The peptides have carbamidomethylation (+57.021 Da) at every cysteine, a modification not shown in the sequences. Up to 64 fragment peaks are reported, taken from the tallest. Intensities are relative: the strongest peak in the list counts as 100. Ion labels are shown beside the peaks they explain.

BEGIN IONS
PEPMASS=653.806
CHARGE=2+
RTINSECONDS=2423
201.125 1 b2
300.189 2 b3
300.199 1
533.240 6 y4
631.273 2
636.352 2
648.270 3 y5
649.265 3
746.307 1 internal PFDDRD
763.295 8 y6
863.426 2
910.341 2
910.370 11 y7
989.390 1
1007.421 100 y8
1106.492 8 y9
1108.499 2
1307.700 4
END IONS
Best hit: SLVPFDDRDGW
Assignment confidence: 99%
Elemental formula: C59H83N15O19
Explained intensity: 89%
Bond coverage: 6 of 10
Protein: Branched-chain-amino-acid aminotransferase (ilvE, A0A0H3CB77)
Residues: 2-12
Peptide ends: one end was not made by the enzyme
Residues the ladder does not order: S1-L2, R8-W11

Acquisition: Organism(s): Caulobacter vibrioides NA1000. Conditions of this sample: strain: NA1000; material: whole cells. Digestion enzyme: trypsin. Source instrument: timsTOF Pro.